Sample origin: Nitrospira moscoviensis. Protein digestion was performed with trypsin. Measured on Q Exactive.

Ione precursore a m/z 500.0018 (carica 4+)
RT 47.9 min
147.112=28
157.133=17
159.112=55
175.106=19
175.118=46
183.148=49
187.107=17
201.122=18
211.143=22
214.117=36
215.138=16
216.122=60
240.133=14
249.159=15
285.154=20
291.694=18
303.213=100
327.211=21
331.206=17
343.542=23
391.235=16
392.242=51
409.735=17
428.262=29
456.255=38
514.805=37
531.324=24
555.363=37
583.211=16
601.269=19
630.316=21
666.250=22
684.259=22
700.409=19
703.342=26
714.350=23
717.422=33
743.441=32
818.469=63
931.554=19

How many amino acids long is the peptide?
Residue count: 19.

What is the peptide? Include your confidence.
GDDHSATVDAPLTSVIDKR [very strong]

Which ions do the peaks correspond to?
175.118	y1
303.213	y2
343.542	y9^3
409.735	y7^2
514.805	y9^2
531.324	y4
583.211	b6
666.250	b7-H2O
684.259	b7
717.422	y6
818.469	y7
931.554	y8

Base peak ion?
m/z 303.213 = y2; the last 2 residues (KR), charge 1+.